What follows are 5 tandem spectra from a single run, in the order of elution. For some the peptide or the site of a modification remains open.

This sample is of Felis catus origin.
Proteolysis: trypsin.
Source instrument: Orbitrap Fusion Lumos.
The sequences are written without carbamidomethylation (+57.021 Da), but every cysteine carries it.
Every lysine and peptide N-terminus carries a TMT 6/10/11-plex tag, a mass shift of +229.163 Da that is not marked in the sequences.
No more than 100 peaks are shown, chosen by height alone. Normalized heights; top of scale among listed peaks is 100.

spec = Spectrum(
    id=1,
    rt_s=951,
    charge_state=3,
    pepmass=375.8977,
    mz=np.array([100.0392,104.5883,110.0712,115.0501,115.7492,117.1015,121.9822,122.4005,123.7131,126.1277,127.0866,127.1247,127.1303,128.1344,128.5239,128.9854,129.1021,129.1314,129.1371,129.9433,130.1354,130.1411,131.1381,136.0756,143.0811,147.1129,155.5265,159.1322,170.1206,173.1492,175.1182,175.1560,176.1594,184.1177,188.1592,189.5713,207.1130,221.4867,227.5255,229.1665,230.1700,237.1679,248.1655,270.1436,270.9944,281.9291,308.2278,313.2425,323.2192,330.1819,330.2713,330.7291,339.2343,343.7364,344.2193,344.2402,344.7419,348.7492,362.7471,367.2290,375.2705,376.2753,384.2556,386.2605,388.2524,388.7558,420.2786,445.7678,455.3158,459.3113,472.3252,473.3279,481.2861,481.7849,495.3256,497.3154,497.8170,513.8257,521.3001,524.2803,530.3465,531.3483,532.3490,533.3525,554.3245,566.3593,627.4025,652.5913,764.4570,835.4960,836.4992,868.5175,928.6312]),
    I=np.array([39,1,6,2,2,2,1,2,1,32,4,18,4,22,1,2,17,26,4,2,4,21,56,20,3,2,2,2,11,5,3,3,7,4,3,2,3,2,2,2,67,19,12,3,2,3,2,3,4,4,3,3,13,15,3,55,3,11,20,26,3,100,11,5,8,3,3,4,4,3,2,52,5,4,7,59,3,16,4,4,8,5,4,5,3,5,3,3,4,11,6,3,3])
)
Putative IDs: none found

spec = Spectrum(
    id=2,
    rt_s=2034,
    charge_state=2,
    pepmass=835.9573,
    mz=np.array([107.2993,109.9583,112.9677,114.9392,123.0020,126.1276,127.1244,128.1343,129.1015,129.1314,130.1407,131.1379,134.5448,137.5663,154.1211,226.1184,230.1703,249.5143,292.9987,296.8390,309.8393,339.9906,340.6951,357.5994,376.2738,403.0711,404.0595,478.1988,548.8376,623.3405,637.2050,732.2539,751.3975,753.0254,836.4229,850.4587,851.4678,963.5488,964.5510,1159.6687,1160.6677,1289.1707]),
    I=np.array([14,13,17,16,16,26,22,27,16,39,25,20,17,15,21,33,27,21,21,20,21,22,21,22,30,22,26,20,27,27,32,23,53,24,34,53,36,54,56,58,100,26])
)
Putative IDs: no confident match

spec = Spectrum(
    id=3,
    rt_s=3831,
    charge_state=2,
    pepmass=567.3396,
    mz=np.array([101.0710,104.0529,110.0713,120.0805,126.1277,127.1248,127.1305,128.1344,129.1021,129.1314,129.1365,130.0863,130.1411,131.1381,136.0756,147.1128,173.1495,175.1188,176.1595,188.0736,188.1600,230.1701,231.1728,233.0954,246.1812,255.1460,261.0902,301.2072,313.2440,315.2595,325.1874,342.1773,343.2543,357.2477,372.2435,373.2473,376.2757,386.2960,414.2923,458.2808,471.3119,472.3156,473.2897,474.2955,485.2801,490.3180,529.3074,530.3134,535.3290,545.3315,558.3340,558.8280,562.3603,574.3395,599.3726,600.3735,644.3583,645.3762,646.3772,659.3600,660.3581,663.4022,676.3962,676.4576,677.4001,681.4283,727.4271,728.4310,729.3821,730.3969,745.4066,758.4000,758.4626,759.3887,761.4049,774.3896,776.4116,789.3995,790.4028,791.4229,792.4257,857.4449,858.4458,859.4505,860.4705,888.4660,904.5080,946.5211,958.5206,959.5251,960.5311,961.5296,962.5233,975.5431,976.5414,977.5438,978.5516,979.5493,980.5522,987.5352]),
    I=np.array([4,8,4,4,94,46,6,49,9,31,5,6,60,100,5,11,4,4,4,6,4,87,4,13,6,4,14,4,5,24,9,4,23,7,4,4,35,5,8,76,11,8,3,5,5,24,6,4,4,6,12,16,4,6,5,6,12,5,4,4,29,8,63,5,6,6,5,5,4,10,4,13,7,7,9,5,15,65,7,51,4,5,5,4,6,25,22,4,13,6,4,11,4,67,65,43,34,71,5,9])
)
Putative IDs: unidentified

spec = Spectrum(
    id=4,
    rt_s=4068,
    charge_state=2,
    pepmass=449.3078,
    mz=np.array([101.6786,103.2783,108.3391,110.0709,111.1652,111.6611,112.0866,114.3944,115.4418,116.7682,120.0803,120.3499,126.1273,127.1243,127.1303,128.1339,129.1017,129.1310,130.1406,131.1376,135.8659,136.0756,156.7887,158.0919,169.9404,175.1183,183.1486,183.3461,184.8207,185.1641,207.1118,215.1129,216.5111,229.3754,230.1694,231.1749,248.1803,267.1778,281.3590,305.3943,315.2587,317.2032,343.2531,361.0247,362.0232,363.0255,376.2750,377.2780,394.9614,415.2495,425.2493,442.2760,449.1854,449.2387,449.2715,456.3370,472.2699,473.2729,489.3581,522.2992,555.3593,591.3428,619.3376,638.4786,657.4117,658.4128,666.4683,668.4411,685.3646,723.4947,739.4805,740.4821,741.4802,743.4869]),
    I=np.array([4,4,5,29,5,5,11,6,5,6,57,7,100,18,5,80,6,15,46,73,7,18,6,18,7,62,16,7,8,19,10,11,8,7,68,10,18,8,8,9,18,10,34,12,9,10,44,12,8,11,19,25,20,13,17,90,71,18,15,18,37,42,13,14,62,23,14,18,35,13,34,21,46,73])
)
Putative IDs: no reliable match

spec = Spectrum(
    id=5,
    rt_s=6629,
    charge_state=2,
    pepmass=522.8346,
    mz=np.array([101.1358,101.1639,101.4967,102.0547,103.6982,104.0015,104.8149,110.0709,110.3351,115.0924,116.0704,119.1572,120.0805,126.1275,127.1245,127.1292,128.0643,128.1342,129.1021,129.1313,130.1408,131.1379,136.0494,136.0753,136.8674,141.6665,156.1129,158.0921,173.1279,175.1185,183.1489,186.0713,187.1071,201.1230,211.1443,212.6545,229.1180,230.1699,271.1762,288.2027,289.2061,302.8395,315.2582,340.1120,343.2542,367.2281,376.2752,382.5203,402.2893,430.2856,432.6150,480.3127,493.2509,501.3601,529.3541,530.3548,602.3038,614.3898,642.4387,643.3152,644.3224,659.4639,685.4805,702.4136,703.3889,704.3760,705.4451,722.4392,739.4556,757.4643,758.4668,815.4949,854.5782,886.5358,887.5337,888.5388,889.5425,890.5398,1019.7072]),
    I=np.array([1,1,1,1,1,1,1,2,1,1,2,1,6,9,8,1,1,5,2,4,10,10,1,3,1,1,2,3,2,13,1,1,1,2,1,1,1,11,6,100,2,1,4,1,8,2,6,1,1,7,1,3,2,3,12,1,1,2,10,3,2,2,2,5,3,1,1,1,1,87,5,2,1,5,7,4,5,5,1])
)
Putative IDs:
1. LSVLDLR (prob. 0.80)
Peaks accounted for: 175.1185: y1, 288.2027: y2, 702.4136: y6, 343.2542: b1, 430.2856: b2, 529.3541: b3, 642.4387: b4, 757.4643: b5, 158.0921: y1-NH3, 271.1762: y2-NH3, 739.4556: b5-H2O, 315.2582: a1, 402.2893: a2, 501.3601: a3, 187.1071: int(SV), 201.1230: int(LD-CO), 229.1180: int(LD), 230.1699: tag ion, 126.1275: reporter ion, 127.1245: reporter ion, 127.1292: reporter ion, 128.1342: reporter ion, 129.1313: reporter ion, 130.1408: reporter ion, 131.1379: reporter ion, 289.2061: y2 M+1, 530.3548: b3 M+1, 758.4668: b5 M+1